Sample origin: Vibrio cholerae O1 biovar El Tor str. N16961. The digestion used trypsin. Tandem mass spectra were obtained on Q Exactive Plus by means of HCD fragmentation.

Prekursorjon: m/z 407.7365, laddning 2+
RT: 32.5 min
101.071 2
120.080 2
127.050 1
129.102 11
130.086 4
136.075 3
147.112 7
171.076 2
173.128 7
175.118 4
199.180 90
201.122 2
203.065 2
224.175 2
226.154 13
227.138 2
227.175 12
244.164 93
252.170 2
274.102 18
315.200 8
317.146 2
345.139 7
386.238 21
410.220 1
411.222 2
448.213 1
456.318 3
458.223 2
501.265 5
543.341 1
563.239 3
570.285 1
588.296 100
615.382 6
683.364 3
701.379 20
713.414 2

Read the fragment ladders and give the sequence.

Neutral precursor mass: 813.458 Da, from m/z 407.7365 at charge 2+.

y series, read from the C-terminus, beginning at water plus a proton (19.018):
y1 147.112: +128.094 = K
y2 244.164: +97.052 = P
y3 315.200: +71.036 = A
y4 386.238: +71.038 = A
y5 501.265: +115.027 = D
y6 588.296: +87.031 = S
y7 701.379: +113.083 = L/I
What is left from the last y ion to MH+: 113.09 = L/I

It matches LISDAAPK, which is 813.460 Da by calculation. Note that the steps do not separate L from I.

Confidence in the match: 99%
Marked peaks: y1-H2O (129.10) | y1-NH3 (130.09) | y1 (147.11) | int(IS-CO) (173.13) | a2 (199.18) | int(IS) (201.12) | int(SD) (203.07) | y2-H2O (226.15) | y2-NH3 (227.14) | b2 (227.18) | y2 (244.16) | int(SDA) (274.10) | y3 (315.20) | int(SDAA) (345.14) | y4 (386.24) | b4-H2O (411.22) | y5 (501.27) | y6-H2O (570.29) | y6 (588.30) | y7-H2O (683.36) | y7 (701.38)